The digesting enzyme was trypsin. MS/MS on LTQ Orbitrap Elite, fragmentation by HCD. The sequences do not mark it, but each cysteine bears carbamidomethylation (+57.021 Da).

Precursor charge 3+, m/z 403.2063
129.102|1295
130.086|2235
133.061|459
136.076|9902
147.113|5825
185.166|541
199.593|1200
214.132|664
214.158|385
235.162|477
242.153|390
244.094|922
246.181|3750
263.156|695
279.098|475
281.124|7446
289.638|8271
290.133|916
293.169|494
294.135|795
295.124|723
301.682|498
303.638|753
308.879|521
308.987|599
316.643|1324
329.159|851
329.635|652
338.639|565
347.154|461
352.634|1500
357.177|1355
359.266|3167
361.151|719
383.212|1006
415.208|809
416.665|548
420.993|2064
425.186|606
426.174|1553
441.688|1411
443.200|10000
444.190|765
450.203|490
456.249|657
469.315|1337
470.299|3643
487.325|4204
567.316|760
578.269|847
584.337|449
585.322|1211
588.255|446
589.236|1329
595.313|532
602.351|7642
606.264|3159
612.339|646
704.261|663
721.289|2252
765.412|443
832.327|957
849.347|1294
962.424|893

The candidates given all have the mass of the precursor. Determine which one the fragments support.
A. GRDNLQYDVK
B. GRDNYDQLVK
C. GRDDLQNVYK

B (GRDNYDQLVK). Ion matches (b and y): 8 for A, 18 for B and 4 for C.

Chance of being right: 0.99
Matched peaks:
y1-H2O: 129.102
y1-NH3: 130.086
immonium Y: 136.076
y1: 147.113
b2: 214.132
DQ internal: 244.094
y2: 246.181
YD internal: 279.098
y5-NH3^2: 293.169
b5-NH3^2: 295.124
y5^2: 301.682
b5^2: 303.638
b3: 329.159
b6-NH3^2: 352.634
DQL internal: 357.177
y3: 359.266
b6^2: 361.151
y6^2: 383.212
a4: 415.208
b7-NH3^2: 416.665
b7^2: 425.186
b4-NH3: 426.174
b4: 443.200
DQLV internal: 456.249
y4-H2O: 469.315
y4-NH3: 470.299
y4: 487.325
a5: 578.269
y5-H2O: 584.337
y5-NH3: 585.322
b5-H2O: 588.255
b5-NH3: 589.236
y5: 602.351
b5: 606.264
b6-NH3: 704.261
b6: 721.289
y6: 765.412
b7-NH3: 832.327
b7: 849.347
b8: 962.424